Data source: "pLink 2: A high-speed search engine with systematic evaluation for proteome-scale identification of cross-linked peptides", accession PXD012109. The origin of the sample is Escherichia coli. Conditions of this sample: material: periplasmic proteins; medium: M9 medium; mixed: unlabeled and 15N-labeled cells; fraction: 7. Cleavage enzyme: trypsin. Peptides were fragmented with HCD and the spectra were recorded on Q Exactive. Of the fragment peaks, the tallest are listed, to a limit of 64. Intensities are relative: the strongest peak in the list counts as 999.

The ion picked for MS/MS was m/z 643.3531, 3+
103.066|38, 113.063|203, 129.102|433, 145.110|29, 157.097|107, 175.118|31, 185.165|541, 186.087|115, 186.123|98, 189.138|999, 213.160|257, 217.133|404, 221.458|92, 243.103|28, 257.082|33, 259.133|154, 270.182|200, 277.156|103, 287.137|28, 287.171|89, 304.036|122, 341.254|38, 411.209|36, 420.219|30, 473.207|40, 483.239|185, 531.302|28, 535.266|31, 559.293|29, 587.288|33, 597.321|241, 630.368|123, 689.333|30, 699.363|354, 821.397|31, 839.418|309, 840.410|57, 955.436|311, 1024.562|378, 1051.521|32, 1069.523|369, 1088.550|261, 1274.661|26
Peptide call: IVGVGQTGKPM[+15.9949]VDVIGWR
Confidence in the match: 90%
Modified residues: oxidation on M11
Theoretical neutral mass: 1927.0350 Da
Error: +1.3 ppm
Intensity explained: 27%
Cleavages seen: 6 of 17
Observed mass: 1927.037 Da
Peak labels:
* 185.165 = a2
* 699.363 = b14++
* 1088.550 = y9
* 213.160 = b2
* 270.182 = b3
* 630.368 = y5
* 287.171 = internal TGK
* 175.118 = y1
* 531.302 = y4